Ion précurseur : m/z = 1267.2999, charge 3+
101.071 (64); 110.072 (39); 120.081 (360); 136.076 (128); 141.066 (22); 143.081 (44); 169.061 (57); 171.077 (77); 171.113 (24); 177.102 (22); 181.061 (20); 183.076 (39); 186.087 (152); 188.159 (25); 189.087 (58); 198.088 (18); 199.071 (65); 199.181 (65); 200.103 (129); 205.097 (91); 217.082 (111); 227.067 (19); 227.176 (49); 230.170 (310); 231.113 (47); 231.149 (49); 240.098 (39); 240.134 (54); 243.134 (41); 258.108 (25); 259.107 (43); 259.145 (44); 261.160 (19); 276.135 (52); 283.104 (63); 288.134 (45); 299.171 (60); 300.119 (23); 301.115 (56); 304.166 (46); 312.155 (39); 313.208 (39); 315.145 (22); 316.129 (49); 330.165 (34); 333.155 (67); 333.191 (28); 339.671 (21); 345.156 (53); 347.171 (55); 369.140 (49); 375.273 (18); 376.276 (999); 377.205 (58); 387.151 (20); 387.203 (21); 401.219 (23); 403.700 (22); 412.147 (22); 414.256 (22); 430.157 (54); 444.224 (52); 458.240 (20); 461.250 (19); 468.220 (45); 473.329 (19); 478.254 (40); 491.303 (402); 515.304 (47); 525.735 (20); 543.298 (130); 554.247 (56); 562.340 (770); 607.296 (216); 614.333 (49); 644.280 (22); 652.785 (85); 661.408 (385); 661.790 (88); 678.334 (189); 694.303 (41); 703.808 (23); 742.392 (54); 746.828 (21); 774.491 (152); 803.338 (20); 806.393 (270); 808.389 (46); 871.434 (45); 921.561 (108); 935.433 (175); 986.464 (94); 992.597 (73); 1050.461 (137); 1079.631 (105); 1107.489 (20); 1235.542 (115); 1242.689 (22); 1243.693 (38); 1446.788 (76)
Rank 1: [TMT6plex]-M[Oxidation]TEAQEDGQSTSELIGQFGVGFYSAFLVADK[TMT6plex]
Probability correct: 0.99
Monoisotopic mass: 3798.8704 Da
Error: +2.0 ppm
Protein match: Endoplasmin (Hsp90b1, P08113)
Position in protein: 178-208
Organism: Mus musculus
Precursor neutral mass: 3798.878 Da
Stretches of unproven order: S10-V20, G21-F22
Matched peaks: y1 +K[TMT6plex] = 376.276; y2 +D = 491.303; y3 +A = 562.340; y4 +V = 661.408; y5 +L = 774.491; y6 +F = 921.561; y7 +A = 992.597; y8 +S = 1079.631; y9 +Y = 1242.689; y11 +GF = 1446.788; b1 +[TMT6plex]-M[Oxidation] = 377.205; b2 +T = 478.254; b3 +E = 607.296; b4 +A = 678.334; b5 +Q = 806.393; b6 +E = 935.433; b7 +D = 1050.461; b8 +G = 1107.489; b9 +Q = 1235.542; b2-CH4SO = 414.256; b3-CH4SO = 543.298; b4-CH4SO = 614.333; b5-CH4SO = 742.392; b6-CH4SO = 871.434; b7-CH4SO = 986.464; ST-H2O internal = 171.077; IG internal = 171.113; FG-CO internal = 177.102; GQ internal = 186.087; ST internal = 189.087; SE-H2O internal = 199.071; LI-CO internal = 199.181; AQ internal = 200.103; FG internal = 205.097; SE internal = 217.082; LI internal = 227.176; QE-H2O internal = 240.098; EL internal = 243.134; QE internal = 258.108; FL internal = 261.160; QF internal = 276.135; IGQ internal = 299.171; DGQ internal = 301.115; FGV internal = 304.166; SEL-H2O internal = 312.155; SEL internal = 330.165; GQF internal = 333.155; QEDG internal = 430.157; imm. Q = 101.071; imm. F = 120.081; imm. Y = 136.076; tag ion = 230.170

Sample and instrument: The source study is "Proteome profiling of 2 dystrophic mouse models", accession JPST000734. The biological material was derived from Mus musculus. Protease: trypsin. Fragmentation by HCD; spectra measured on Q Exactive.